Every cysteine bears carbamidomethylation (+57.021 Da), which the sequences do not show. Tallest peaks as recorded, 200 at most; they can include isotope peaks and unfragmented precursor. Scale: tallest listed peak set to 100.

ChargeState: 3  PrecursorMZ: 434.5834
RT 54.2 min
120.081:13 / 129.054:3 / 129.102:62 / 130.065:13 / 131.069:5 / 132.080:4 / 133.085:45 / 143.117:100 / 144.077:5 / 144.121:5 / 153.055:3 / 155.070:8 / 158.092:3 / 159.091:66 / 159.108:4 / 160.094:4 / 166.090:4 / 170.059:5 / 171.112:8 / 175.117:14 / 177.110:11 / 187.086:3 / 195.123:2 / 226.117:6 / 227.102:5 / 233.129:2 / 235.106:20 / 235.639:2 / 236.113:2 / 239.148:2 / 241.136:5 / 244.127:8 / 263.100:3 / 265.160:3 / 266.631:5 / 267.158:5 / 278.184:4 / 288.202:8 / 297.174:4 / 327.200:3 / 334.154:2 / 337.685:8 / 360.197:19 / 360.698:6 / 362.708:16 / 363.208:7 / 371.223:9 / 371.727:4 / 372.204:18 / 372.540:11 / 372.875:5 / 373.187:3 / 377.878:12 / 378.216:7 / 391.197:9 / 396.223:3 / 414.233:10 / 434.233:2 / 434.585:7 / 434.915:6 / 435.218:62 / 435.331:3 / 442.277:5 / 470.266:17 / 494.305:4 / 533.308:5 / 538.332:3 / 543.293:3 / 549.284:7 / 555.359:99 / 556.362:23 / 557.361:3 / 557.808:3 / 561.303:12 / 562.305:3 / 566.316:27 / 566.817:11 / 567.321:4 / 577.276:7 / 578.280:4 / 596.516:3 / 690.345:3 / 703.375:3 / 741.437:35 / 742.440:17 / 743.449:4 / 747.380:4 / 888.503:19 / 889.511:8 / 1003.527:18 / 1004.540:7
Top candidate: GIKDFWLT[Dehydrated]ALR
Confidence: probable
Close rivals: none
Modifications: dehydration on T8; Monoisotopic mass: 1300.7292 Da; Error: -0.6 ppm; Bond coverage: 8 of 10; Neutral mass: 1300.728 Da; Order not shown by the fragments: G1-I2, T8-A9
Annotation: 175.117: y(1), 288.202: y(2), 442.277: y(4), 555.359: y(5), 278.184: y(5)^2, 741.437: y(6), 371.223: y(6)^2, 888.503: y(7), 1003.527: y(8), 566.316: y(9)^2, 377.878: y(9)^3, 171.112: b(2), 414.233: b(4), 561.303: b(5), 747.380: b(6), 158.092: y(1)-17, 538.332: y(5)-17, 362.708: y(6)-17^2, 557.808: y(9)-17^2, 396.223: b(4)-18, 543.293: b(5)-18, 143.117: a(2), 533.308: a(5), 434.585: parent^3, 235.106: int DF-28, 244.127: int KD, 263.100: int DF, 334.154: int FW, 391.197: int KDF, 577.276: int KDFW, 120.081: immonium F, 159.091: immonium W, 144.121: a(2) iso1, 160.094: immonium W iso1, 363.208: y(6)-17^2 iso1, 371.727: y(6)^2 iso1, 378.216: y(9)^3 iso1, 434.915: parent^3 iso1, 556.362: y(5) iso1, 557.361: y(5) iso2, 562.305: b(5) iso1, 566.817: y(9)^2 iso1, 567.321: y(9)^2 iso2, 578.280: int KDFW iso1, 742.440: y(6) iso1, 743.449: y(6) iso2, 889.511: y(7) iso1

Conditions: Sample: Caenorhabditis elegans. Conditions of this sample: material: embryos; treatment: heat stress (26 °C); extract: GFP-Trap immunoprecipitation. Protease for the digest: trypsin. The instrument in this experiment was Orbitrap Exploris 480; ions were fragmented by HCD.